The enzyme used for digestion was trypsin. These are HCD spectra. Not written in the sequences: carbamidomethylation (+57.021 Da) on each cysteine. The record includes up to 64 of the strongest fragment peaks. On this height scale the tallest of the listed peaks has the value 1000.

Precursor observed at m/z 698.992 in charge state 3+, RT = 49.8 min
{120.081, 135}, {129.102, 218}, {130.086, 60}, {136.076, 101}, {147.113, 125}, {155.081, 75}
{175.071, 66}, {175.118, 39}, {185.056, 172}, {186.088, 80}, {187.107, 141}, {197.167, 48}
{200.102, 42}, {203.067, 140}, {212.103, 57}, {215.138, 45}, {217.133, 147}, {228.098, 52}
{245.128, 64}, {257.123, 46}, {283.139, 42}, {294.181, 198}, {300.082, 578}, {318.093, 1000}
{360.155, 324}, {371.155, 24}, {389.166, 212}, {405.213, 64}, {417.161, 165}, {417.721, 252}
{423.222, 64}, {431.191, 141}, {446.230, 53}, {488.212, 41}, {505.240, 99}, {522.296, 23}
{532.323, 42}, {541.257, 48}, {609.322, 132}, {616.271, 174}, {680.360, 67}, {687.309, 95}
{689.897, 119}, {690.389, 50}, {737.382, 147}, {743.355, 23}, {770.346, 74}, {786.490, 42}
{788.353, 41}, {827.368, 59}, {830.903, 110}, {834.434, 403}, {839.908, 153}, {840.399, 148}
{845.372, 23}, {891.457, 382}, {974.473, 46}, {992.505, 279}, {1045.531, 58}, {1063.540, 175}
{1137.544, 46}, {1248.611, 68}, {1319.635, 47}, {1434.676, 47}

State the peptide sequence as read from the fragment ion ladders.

The 3+ precursor ion, m/z 698.992, has neutral mass 2093.954 Da.

Starting from water plus a proton (19.018), the y series reads from the C-terminus:
y1 147.113: +128.095 = K
y2 294.181: +147.068 = F
y3 423.222: +129.041 = E
y4 522.296: +99.074 = V
y5 609.322: +87.026 = S
y6 680.360: +71.038 = A
y7 737.382: +57.022 = G
y8 834.434: +97.052 = P
y9 891.457: +57.023 = G
y10 992.505: +101.048 = T
y11 1063.540: +71.035 = A
y13 1248.611: +185.071 = a gap, perhaps A + N, or G + Q
y? 1434.676: +186.065 = a gap, perhaps W, or A + D, or E + G
MH+ exceeds the last y ion by 660.29, corresponding to residues not identified by this step

b series (read from the N-terminus; start 1.007, a proton):
b2 203.067: +202.060 = a gap, perhaps A + M, or D + S
b3 318.093: +115.026 = D
b4 417.161: +99.068 = V

Joining the ladders at b 417.161 and y 1434.676: 244.13 = a gap, perhaps F + P, or L/I + M

Sequence with mass gaps: {202.060}DV{244.13}{186.065}{185.071}ATGPGASVEFK.

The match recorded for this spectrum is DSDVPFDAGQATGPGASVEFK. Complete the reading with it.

202.060 Da is DS, whose residues add up to 202.059.
244.13 Da is PF, whose residues add up to 244.121.
186.065 Da is DA, whose residues add up to 186.064.
185.071 Da is GQ, whose residues add up to 185.080.
Whole peptide: calculated 2093.954 Da, measured 2093.954.

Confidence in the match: very strong
Ion assignments: 147.113: y1, 294.181: y2, 423.222: y3, 522.296: y4, 609.322: y5, 680.360: y6, 737.382: y7, 834.434: y8, 417.721: y8++, 891.457: y9, 446.230: y9++, 992.505: y10, 1063.540: y11, 1248.611: y13, 1434.676: y15, 839.908: y17++, 203.067: b2, 318.093: b3, 417.161: b4, 129.102: y1-H2O, 130.086: y1-NH3, 405.213: y3-H2O, 1045.531: y11-H2O, 830.903: y17-H2O++, 185.056: b2-H2O, 300.082: b3-H2O, 175.071: a2, 389.166: a4, 155.081: int. GP, 186.088: int. GQ, 187.107: int. SV, 200.102: int. QA, 212.103: int. GPG, 217.133: int. PF-CO, 245.128: int. PF, 257.123: int. AGQ, 283.139: int. GPGA, 360.155: int. PFD, 431.191: int. PFDA, 488.212: int. PFDAG, 541.257: int. PGASVE, 616.271: int. PFDAGQ, 120.081: F immonium